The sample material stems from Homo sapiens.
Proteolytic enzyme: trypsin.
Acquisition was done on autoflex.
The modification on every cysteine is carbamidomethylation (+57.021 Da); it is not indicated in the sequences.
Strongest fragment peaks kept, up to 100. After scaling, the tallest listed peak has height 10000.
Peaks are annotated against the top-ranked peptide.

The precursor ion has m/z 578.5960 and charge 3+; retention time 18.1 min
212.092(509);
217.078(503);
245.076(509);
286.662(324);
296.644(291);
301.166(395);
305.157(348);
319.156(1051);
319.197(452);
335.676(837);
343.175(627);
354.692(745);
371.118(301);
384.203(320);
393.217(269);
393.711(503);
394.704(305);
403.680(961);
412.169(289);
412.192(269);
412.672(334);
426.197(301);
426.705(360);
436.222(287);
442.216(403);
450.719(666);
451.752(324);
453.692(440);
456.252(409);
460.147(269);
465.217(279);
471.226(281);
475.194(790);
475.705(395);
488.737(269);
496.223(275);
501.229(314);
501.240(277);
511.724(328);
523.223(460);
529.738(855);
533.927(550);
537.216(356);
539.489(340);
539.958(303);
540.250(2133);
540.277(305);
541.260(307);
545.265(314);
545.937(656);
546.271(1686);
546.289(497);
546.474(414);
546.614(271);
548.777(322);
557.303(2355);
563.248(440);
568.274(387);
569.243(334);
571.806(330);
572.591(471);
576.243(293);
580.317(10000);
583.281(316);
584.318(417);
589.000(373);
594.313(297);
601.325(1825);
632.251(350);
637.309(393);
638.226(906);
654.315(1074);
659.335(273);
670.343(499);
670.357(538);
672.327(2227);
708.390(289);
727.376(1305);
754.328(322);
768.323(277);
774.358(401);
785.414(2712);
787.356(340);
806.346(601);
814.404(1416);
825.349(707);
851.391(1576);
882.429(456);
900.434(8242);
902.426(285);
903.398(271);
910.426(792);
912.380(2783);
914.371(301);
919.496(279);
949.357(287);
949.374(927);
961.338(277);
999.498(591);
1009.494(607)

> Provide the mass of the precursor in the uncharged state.
1732.766 Da, where the mass equals 3 times (m/z − 1.00728).

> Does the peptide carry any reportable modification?
Yes, it is modified: phosphorylation on S5.

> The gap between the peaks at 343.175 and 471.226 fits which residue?
The separation is 128.051, consistent with glutamine (Q) at residue mass 128.059.

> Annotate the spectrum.
900.434 y8+ | 785.414 y7+ | 557.303 y5+ | 672.327 y6+ | 540.250 b5-H3PO4+ | 851.391 b8-H3PO4+ | 654.315 y6-H2O+ | 319.156 b6-H3PO4++ | 949.374 b8+ | 638.226 b5+ | 475.194 b8++ | 450.719 y8++ | 545.937 parent-H3PO4+++ | 343.175 b3+ | 999.498 y9+ | 572.591 parent-H2O+++ | 523.223 b9-NH3++ | 882.429 y8-H2O+ | 319.197 y3+ | 456.252 y4+ | 442.216 y8-NH3++ | 774.358 y13++ | 637.309 b6-H3PO4+ | 548.777 y10++ | 384.203 y7-H2O++ | 540.277 y5-NH3+ | 426.197 b8-H3PO4++ | 471.226 b4+ | 393.217 y7++

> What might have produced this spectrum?
  GERQS(ph)PVDIDTHTAK: confident, 99%

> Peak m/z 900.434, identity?
The annotation at m/z 900.434 is y8+, which stands for the last 8 residues (DIDTHTAK), charge 1+.

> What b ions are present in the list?
b3, b4, b5 and b8.